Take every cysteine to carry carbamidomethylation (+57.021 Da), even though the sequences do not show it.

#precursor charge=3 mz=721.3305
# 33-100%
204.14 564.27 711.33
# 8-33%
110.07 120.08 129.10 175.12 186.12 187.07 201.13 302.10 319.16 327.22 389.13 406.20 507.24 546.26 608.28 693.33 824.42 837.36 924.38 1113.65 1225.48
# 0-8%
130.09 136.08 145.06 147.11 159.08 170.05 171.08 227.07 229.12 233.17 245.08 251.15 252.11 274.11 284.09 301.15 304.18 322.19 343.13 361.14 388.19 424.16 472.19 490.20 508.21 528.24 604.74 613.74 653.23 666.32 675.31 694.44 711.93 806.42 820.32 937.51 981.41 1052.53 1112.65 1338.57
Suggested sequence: ALHNGN[+0.9840]GGDSGEDLLFGTSDGK
Confidence: uncertain
Not ruled out: ALHN[+0.9840]GNGGDSGEDLLFGTSDGK - outside chance
These differ only in where the modification sits.
Species: Homo sapiens | Measured neutral mass: 2160.970 Da
Identified fragments for the leading candidate:
* 147.11 = y1+
* 204.14 = y2+
* 319.16 = y3+
* 406.20 = y4+
* 507.24 = y5+
* 564.27 = y6+
* 711.33 = y7+
* 824.42 = y8+
* 937.51 = y9+
* 1052.53 = y10+
* 322.19 = b3+
* 608.28 = b6+
* 837.36 = b9+
* 924.38 = b10+
* 981.41 = b11+
* 1225.48 = b13+
* 1338.57 = b14+
* 129.10 = y1-H2O+
* 130.09 = y1-NH3+
* 186.12 = y2-H2O+
* 301.15 = y3-H2O+
* 388.19 = y4-H2O+
* 546.26 = y6-H2O+
* 693.33 = y7-H2O+
* 806.42 = y8-H2O+
* 304.18 = b3-H2O+
* 820.32 = b9-NH3+
* 604.74 = b13-NH3++
* 145.06 = SG internal
* 159.08 = GT internal
* 187.07 = GE internal
* 201.13 = DL-CO internal
* 227.07 = ED-H2O internal
* 229.12 = DL internal
* 245.08 = ED internal
* 251.15 = LH internal
* 252.11 = HN internal
* 274.11 = SGE internal
* 284.09 = GED-H2O internal
* 302.10 = GED internal
* 361.14 = GTSD internal
* 389.13 = DSGE internal
* 424.16 = HNGN[+0.9840] internal
* 110.07 = Imm-H
* 120.08 = Imm-F

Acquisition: Material from Homo sapiens was analysed. Fragmented using HCD.